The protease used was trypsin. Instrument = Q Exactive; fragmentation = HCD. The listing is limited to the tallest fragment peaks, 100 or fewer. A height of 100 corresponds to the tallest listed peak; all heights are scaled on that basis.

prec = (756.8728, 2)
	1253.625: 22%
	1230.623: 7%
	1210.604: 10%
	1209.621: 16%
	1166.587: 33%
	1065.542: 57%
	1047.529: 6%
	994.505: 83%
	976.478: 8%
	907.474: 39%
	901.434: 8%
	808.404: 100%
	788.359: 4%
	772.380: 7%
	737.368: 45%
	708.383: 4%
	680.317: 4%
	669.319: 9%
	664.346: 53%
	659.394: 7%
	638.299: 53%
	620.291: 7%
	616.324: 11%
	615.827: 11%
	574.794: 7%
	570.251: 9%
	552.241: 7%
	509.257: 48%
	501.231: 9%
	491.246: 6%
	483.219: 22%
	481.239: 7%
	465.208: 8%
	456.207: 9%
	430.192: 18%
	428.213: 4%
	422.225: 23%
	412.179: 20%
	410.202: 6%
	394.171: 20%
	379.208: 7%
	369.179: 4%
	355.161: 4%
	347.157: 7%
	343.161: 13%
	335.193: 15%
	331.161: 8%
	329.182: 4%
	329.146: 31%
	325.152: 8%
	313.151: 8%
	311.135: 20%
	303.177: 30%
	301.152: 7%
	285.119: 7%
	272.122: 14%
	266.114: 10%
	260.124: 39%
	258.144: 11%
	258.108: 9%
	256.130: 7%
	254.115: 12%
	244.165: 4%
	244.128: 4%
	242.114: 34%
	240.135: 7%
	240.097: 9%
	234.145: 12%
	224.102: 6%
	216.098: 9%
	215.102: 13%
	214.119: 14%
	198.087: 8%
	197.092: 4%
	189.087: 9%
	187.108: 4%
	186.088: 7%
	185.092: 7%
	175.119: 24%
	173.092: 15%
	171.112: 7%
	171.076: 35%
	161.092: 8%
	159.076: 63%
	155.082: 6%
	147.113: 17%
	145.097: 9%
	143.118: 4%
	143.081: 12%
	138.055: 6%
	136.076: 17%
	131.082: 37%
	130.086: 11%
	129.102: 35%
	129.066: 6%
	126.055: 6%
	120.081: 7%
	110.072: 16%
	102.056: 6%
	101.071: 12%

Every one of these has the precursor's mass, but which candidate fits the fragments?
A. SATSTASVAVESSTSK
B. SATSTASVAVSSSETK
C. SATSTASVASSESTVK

Selected: A, SATSTASVAVESSTSK.

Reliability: high
Peak labels: {"y1": 147.113, "y2": 234.145, "y3": 335.193, "y4": 422.225, "y5": 509.257, "y6": 638.299, "y7": 737.368, "y8": 808.404, "y9": 907.474, "y10": 994.505, "y11": 1065.542, "y12": 1166.587, "y13": 1253.625, "b2": 159.076, "b3": 260.124, "b4": 347.157, "y1-H2O": 129.102, "y1-NH3": 130.086, "y5-H2O": 491.246, "y6-H2O": 620.291, "y11-H2O": 1047.529, "y12-H2O^2": 574.794, "y14-NH3^2": 669.319, "b3-H2O": 242.114, "b4-H2O": 329.146, "b5-H2O": 430.192, "b6-H2O": 501.231, "a2": 131.082, "VA-CO internal": 143.118, "AT-CO internal": 145.097, "AT-H2O internal": 155.082, "TS-CO internal": 161.092, "TS-H2O internal": 171.076, "VA internal": 171.112, "AT internal": 173.092, "SV internal": 187.108, "TS internal": 189.087, "ASV-H2O internal": 240.135, "ASV internal": 258.144, "ASVA internal": 329.182, "imm E": 102.056}